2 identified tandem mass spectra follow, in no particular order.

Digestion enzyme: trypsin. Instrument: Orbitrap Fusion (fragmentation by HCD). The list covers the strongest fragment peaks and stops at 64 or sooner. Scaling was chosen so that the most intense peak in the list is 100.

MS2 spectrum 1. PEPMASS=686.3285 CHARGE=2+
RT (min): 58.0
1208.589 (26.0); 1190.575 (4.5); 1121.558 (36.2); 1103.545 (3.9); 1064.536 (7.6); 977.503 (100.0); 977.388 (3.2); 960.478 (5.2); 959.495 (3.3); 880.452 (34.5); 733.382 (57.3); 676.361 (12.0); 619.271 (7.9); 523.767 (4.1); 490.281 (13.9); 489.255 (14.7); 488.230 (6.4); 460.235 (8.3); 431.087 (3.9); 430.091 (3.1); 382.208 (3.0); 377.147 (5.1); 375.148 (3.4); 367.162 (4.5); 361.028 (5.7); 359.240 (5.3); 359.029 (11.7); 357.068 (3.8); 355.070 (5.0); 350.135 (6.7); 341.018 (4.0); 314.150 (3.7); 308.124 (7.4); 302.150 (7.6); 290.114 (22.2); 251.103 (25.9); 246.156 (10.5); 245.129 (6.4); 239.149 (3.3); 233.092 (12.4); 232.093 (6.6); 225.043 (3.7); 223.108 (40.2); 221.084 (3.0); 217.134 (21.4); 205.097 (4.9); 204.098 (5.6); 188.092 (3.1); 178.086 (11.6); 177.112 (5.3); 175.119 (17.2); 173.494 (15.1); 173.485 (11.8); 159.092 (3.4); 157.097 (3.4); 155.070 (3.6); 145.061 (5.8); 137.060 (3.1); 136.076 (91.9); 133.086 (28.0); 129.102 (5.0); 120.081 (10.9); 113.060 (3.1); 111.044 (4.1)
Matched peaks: 175.119 y1 +R, 246.156 y2 +A, 359.240 y3 +I, 490.281 y4 +M, 676.361 y5 +W, 733.382 y6 +G, 880.452 y7 +F, 977.503 y8 +P, 489.255 y8++, 1064.536 y9 +S, 1121.558 y10 +G, 1208.589 y11 +S, 251.103 b2 +YS, 308.124 b3 +G, 960.478 y8-NH3, 523.767 y9-H2O++, 1103.545 y10-H2O, 1190.575 y11-H2O, 233.092 b2-H2O, 290.114 b3-H2O, 377.147 b4-H2O, 223.108 a2, 145.061 internal SG, 205.097 internal FG, 217.134 internal PF-CO, 232.093 internal SGS, 245.129 internal PF, 302.150 internal PFG, 375.148 internal GWM, 488.230 internal PFGW, 619.271 internal PFGWM, 120.081 immonium F, 136.076 immonium Y, 159.092 immonium W
Likeliest peptide: YSGSPFGWMIAR - 99%
PTMs: none

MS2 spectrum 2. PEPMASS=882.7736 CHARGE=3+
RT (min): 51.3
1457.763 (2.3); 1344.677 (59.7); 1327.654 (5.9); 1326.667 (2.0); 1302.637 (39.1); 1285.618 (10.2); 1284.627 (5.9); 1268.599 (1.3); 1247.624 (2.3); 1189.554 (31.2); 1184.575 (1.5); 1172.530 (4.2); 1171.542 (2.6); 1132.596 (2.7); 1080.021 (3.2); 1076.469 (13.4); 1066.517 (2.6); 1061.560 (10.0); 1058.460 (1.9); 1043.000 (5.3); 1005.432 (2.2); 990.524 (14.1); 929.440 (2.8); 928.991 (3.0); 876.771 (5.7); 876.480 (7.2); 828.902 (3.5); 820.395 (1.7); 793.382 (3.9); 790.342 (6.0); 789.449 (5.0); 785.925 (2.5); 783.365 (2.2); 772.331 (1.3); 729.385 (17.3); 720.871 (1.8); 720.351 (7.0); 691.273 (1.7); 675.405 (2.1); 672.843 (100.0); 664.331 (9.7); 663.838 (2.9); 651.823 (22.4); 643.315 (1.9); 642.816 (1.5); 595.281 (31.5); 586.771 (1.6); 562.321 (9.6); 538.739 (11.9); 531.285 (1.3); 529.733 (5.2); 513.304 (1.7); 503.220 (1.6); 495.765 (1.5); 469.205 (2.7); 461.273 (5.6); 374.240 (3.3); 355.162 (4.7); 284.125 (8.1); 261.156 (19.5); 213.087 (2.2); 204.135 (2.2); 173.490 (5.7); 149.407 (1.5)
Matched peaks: 204.135 y2 +GK, 261.156 y3 +G, 374.240 y4 +I, 461.273 y5 +S, 562.321 y6 +T, 675.405 y7 +I, 789.449 y8 +N, 876.480 y9 +S, 990.524 y10 +N, 495.765 y10++, 1061.560 y11 +A, 531.285 y11++, 1132.596 y12 +A, 1247.624 y13 +D, 1344.677 y14 +P, 672.843 y14++, 1457.763 y15 +L, 729.385 y15++, 785.925 y16++ +L, 928.991 y19++ +NTA, 691.273 b7, 790.342 b8 +V, 1005.432 b10 +NT, 1076.469 b11 +A, 1189.554 b12 +L, 1302.637 b13 +L, 1326.667 y14-H2O, 1327.654 y14-NH3, 663.838 y14-H2O++, 664.331 y14-NH3++, 720.871 y15-NH3++, 772.331 b8-H2O, 1058.460 b11-H2O, 1171.542 b12-H2O, 1172.530 b12-NH3, 1284.627 b13-H2O, 1285.618 b13-NH3, 876.771 precursor-H2O+++, 213.087 internal PD, 284.125 internal PDA, 355.162 internal PDAA, 469.205 internal PDAAN
Likeliest peptide: NGDSGM(ox)LVNTALLPDAANSNITSIGGK - 99%
PTMs: oxidation on M6